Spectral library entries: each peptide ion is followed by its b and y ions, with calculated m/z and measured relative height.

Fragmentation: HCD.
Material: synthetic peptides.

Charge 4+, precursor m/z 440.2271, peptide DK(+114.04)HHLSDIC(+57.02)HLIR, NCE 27
175.119 16% <y1>
201.147 2% <y3²⁺>
269.677 24% <y4²⁺>
288.203 40% <y2>
316.649 6% <b4²⁺>
349.692 15% <y5²⁺>
358.172 5% <b2>
373.191 7% <b5²⁺>
376.206 5% <y9³⁺>
401.287 68% <y3>
406.234 41% <y6²⁺>
416.707 4% <b6²⁺>
421.892 47% <y10³⁺>
453.207 9% <b10³⁺>
463.747 13% <y7²⁺>
467.579 100% <y11³⁺>
474.220 18% <b7²⁺>
490.902 3% <b11³⁺>
495.231 4% <b3>
507.263 67% <y8²⁺>
530.762 12% <b8²⁺>
538.346 48% <y4>
548.291 4% <y12³⁺>
563.805 37% <y9²⁺>
610.777 8% <b9²⁺>
632.335 26% <y10²⁺>
679.307 4% <b10²⁺>
698.377 20% <y5>
700.864 15% <y11²⁺>
811.461 3% <y6>
926.488 2% <y7>
947.433 2% <b7>
1013.520 7% <y8>
1060.517 2% <b8>
1126.604 2% <y9>

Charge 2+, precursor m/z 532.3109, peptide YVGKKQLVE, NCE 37
148.060 60% <y1>
247.129 44% <y2>
263.139 51% <b2>
320.160 4% <b3>
372.734 3% <y6²⁺>
401.245 18% <y7²⁺>
409.250 5% <b7²⁺>
448.255 5% <b4>
450.779 27% <y8²⁺>
458.784 4% <b8²⁺>
488.271 8% <y4>
576.350 7% <b5>
616.366 32% <y5>
704.409 17% <b6>
744.461 6% <y6>
801.483 100% <y7>
817.493 27% <b7>
900.551 15% <y8>
916.561 4% <b8>

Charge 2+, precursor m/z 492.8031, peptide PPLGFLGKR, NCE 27
175.119 14% <y1>
195.113 3% <b2>
308.197 3% <b3>
339.208 1% <y6²⁺>
360.235 3% <y3>
365.218 1% <b4>
395.750 6% <y7²⁺>
444.277 100% <y8²⁺>
473.319 4% <y4>
512.287 1% <b5>
620.388 3% <y5>
625.371 1% <b6>
677.409 20% <y6>
790.493 15% <y7>
810.487 8% <b8>
887.546 27% <y8>

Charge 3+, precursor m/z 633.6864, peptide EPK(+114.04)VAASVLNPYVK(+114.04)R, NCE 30
175.119 4% <y1>
340.198 1% <y4²⁺>
388.724 52% <y5²⁺>
417.257 5% <y2>
445.746 8% <y6²⁺>
448.745 1% <b8²⁺>
469.241 2% <b3>
516.325 14% <y3>
639.346 1% <b5>
679.389 15% <y4>
692.367 7% <b12²⁺>
710.383 2% <b6>
776.441 100% <y5>
797.415 5% <b7>
890.484 37% <y6>
896.484 12% <b8>
1003.568 7% <y7>
1009.568 4% <b9>
1123.611 2% <b10>

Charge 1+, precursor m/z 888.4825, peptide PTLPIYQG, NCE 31
199.108 19% <b2>
204.098 12% <y2>
312.192 23% <b3>
367.161 55% <y3>
409.245 42% <b4>
522.329 25% <b5>
577.298 100% <y5>
690.382 17% <y6>